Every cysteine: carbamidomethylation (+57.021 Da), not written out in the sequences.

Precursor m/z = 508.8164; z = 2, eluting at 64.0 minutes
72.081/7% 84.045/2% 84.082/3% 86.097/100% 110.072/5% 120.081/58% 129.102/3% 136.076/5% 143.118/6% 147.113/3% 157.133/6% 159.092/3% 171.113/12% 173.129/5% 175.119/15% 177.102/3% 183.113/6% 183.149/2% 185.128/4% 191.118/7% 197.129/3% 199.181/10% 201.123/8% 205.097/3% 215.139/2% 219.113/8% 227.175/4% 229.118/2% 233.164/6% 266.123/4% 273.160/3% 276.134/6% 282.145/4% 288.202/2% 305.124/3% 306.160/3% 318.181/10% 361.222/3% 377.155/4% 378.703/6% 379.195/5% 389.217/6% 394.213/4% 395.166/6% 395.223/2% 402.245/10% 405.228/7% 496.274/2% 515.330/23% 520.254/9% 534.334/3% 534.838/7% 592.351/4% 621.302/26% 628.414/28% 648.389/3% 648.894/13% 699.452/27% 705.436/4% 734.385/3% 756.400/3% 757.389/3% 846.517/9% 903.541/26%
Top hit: IGFALLNLR (confidence 0.99)
Mods: none | Chemical formula: C48H81N13O11 | Theoretical neutral mass: 1015.6179 Da | Precursor error: +0.4 ppm | Explained intensity: 66% | Bond coverage: 8 of 8 | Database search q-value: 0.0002
Peak identities: 86.10 is immonium L/I, 120.08 is immonium F, 628.41 is y5, 699.45 is y6, 903.54 is y8, 515.33 is y4, 175.12 is y1, 171.11 is b2, 318.18 is b3, 199.18 is internal LL-CO, 402.25 is y3, 846.52 is y7, 219.11 is internal FA, 191.12 is internal FA-CO, 389.22 is b4, 276.13 is internal GFA, 143.12 is a2, 157.13 is internal AL-CO, 185.13 is internal AL, 227.18 is internal LL, 177.10 is internal GF-CO, 205.10 is internal GF, 361.22 is a4, 288.20 is y2

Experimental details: Taxon: Psylliodes chrysocephalus. Recorded for this sample: material: whole body, adult females (pool of 4). The enzyme used for digestion was trypsin. Acquired on Q Exactive with HCD.